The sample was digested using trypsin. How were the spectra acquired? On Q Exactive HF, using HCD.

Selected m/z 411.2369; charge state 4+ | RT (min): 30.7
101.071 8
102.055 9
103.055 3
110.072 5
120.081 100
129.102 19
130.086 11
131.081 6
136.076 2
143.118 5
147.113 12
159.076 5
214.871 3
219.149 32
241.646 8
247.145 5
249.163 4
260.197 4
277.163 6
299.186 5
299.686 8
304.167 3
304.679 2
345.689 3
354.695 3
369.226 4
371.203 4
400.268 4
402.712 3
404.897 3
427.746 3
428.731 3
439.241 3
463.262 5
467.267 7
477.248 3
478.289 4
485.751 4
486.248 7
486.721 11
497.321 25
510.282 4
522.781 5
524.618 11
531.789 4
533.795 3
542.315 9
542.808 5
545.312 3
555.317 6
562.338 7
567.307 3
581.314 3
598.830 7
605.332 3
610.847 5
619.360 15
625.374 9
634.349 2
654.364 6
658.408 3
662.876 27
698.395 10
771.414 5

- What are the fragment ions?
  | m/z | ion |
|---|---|
| 147.113 | y1 |
| 400.268 | y3 |
| 497.321 | y4 |
| 249.163 | y4(2+) |
| 625.374 | y5 |
| 562.338 | y9(2+) |
| 619.360 | y10(2+) |
| 662.876 | y11(2+) |
| 698.395 | y12(2+) |
| 247.145 | b2 |
| 129.102 | y1-H2O |
| 130.086 | y1-NH3 |
| 304.679 | y5-NH3(2+) |
| 610.847 | y10-NH3(2+) |
| 654.364 | y11-NH3(2+) |
| 219.149 | a2 |
| 131.081 | internal AS-CO |
| 159.076 | internal AS |
| 101.071 | Imm-Q |
| 120.081 | Imm-F |

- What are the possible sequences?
  FVASNQRTIQPPRK (confidence 99%)
Likely co-fragmented peptide: APRNAAEFQLRQGGK/4 at m/z 411.48, with b4 439.241, b5 510.282, y5 545.312, b6 581.314